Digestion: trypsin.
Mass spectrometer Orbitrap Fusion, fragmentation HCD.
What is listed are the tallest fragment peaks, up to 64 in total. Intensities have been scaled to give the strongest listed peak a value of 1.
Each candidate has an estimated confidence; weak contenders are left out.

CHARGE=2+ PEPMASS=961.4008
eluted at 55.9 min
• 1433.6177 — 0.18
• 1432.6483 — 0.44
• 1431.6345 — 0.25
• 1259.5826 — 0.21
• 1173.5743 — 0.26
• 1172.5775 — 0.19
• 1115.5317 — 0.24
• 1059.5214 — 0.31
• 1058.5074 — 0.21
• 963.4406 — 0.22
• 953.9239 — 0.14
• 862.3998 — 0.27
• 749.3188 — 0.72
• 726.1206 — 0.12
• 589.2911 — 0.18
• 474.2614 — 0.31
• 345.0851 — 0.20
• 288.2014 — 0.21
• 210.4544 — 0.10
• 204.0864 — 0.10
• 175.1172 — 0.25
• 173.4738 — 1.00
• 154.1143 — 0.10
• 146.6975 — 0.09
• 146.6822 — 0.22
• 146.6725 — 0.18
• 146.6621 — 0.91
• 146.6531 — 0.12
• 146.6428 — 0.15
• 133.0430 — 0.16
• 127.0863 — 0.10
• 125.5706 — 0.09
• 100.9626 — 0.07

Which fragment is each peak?
- 133.0430: imm. C(cam)
- 175.1172: y1
- 288.2014: y2
- 345.0851: b3-H2O
- 474.2614: y4
- 589.2911: y5
- 749.3188: y6
- 862.3998: y7
- 1058.5074: y9
- 1115.5317: y10
- 1172.5775: y11
- 1173.5743: y11 iso1
- 1259.5826: y12
- 1431.6345: y14

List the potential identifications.
DSC[Carbamidomethyl]QGDSGGPVIC[Carbamidomethyl]N[Deamidated]GELR - 99%

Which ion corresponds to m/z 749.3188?
The ion y6 gives the peak at m/z 749.3188; it corresponds to the last 6 residues (CNGELR), charge 1+.

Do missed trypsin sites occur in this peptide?
Count: 0.

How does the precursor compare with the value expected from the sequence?
The expected m/z is 961.4044, making the error -3.7 ppm.